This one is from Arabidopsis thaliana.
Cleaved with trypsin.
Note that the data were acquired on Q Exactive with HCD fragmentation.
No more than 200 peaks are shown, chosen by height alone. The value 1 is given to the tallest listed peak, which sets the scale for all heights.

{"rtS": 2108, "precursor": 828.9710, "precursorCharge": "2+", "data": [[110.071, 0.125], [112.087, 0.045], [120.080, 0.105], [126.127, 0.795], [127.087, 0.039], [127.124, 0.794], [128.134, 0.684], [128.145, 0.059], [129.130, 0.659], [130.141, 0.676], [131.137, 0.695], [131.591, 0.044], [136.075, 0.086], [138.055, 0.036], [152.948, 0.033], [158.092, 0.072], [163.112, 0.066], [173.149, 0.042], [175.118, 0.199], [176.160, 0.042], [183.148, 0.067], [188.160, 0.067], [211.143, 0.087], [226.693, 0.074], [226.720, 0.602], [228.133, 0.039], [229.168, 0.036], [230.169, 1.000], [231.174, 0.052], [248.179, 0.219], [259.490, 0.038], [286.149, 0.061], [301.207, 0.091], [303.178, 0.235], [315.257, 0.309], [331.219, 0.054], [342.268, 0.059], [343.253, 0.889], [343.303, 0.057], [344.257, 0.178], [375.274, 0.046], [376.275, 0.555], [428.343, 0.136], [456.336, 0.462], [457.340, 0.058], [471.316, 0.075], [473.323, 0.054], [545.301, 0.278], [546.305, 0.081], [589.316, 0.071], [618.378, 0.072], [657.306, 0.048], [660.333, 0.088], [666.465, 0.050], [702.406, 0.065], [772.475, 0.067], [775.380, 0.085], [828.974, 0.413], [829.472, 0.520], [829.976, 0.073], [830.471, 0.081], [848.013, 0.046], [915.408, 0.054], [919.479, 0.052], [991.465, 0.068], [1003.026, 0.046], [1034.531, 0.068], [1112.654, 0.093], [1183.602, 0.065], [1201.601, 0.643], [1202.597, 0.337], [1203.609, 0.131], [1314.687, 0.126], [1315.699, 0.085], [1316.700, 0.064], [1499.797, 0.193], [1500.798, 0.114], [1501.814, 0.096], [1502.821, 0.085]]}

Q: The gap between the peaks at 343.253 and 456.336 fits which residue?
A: The residue matching the gap of 113.083 is leucine or isoleucine (L/I), residue mass 113.084.

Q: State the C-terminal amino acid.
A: It is arginine (R).

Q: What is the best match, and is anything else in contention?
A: (+229.16)-LIPLTTEDLEQR [99%]

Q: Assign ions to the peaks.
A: 175.12: y1, 303.18: y2, 545.30: y4, 660.33: y5, 991.47: y8, 1201.60: y10, 1314.69: y11, 343.25: b1, 456.34: b2, 666.47: b4, 158.09: y1-NH3, 286.15: y2-NH3, 1183.60: y10-H2O, 315.26: a1, 428.34: a2, 828.97: parent++, 183.15: internal IP-CO, 211.14: internal IP, 657.31: internal PLTTED, 112.09: imm R-NH3, 230.17: intact tag, 126.13: reporter ion, 127.12: reporter ion, 128.13: reporter ion, 129.13: reporter ion, 130.14: reporter ion, 131.14: reporter ion, 231.17: intact tag iso1, 344.26: b1 iso1, 457.34: b2 iso1, 546.31: y4 iso1, 829.47: parent++ iso1, 829.98: parent++ iso2, 830.47: parent++ iso3, 1202.60: y10 iso1, 1203.61: y10 iso2, 1315.70: y11 iso1, 1316.70: y11 iso2

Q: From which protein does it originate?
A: Indole-3-acetic acid-amido synthetase GH3.15 (GH3.15, Q8GZ29), residues 107 to 118 (shared; other genes: 3).